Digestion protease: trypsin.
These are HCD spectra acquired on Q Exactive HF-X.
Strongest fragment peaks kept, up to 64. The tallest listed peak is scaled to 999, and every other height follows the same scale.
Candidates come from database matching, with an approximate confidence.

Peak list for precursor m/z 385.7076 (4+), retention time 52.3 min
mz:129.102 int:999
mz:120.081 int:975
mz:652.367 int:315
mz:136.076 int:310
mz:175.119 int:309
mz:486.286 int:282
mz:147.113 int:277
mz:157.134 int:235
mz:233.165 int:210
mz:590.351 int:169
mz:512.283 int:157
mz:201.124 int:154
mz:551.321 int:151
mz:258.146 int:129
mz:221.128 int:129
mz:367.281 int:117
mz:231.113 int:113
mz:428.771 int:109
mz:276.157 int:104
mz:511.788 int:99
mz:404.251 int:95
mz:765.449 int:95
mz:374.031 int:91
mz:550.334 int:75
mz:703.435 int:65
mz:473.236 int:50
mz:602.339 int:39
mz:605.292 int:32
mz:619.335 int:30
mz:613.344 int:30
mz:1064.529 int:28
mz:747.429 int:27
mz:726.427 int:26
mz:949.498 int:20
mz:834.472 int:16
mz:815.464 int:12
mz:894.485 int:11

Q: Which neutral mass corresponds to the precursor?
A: 1538.801 Da; that is (m/z − 1.00728) times 4.

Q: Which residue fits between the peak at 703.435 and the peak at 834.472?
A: With a residue mass of 131.040, methionine (M) matches the gap of 131.037.

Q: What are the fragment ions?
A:
| m/z | ion |
|---|---|
| 147.113 | y1 +K |
| 276.157 | y2 +E |
| 590.351 | y5 +SKV |
| 703.435 | y6 +L |
| 834.472 | y7 +M |
| 949.498 | y8 +D |
| 1064.529 | y9 +D |
| 129.102 | y1-H2O |
| 258.146 | y2-H2O |
| 231.113 | b2-H2O |
| 221.128 | a2 |
| 120.081 | imm F |

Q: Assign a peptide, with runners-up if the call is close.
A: TFKVDDMLSKVEK (prob. 99%)

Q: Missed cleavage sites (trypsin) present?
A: Uncut after K3 and K10; total 2.